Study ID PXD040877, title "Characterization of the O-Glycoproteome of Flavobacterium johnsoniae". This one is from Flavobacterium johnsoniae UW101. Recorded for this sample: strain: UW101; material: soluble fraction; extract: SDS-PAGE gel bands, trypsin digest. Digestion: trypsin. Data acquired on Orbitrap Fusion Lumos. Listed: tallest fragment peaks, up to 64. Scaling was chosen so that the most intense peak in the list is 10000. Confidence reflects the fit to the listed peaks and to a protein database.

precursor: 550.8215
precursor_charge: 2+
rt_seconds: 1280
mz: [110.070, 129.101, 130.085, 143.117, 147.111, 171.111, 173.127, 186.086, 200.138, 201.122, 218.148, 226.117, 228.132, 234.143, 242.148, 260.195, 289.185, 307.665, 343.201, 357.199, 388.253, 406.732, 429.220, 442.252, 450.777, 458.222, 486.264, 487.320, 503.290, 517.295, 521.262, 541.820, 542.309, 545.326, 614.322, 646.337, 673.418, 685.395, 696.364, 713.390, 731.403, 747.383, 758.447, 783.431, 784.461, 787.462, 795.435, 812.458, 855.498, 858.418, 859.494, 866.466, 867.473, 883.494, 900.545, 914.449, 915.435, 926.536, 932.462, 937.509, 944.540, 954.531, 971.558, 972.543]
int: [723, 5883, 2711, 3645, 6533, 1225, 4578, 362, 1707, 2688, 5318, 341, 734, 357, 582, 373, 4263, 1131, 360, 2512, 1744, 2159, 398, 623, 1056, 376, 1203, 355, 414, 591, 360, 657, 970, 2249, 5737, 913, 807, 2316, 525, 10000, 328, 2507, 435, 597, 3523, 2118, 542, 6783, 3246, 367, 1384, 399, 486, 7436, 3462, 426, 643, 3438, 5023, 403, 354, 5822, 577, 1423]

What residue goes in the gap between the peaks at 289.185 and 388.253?
Peak-to-peak difference 99.068; matches valine (V), residue mass 99.068.

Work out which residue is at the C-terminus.
Lysine (K).

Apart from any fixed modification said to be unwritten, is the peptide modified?
The answer is no.

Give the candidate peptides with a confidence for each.
RLSEQVVAAK - 99%

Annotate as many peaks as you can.
129.101 = y1-H2O, 130.085 = y1-NH3, 143.117 = int VA-CO, 147.111 = y1, 171.111 = int VA, 200.138 = y2-H2O, 201.122 = y2-NH3, 218.148 = y2, 228.132 = int QV, 242.148 = int VAA, 289.185 = y3, 307.665 = b5^2, 357.199 = b6^2, 388.253 = y4, 406.732 = b7^2, 442.252 = b8^2, 458.222 = int LSEQ, 486.264 = b4, 487.320 = y5, 541.820 = p-H2O^2, 542.309 = p-NH3^2, 614.322 = b5, 685.395 = a6, 696.364 = b6-NH3, 713.390 = b6, 784.461 = a7, 795.435 = b7-NH3, 812.458 = b7, 855.498 = a8, 866.466 = b8-NH3, 883.494 = b8, 926.536 = a9, 937.509 = b9-NH3, 944.540 = y9, 954.531 = b9
Apparently also in the isolation window: TVLNKPITSK (2+), giving 234.143 = y2, 545.326 = y5, 673.418 = y6, 787.462 = y7, 900.545 = y8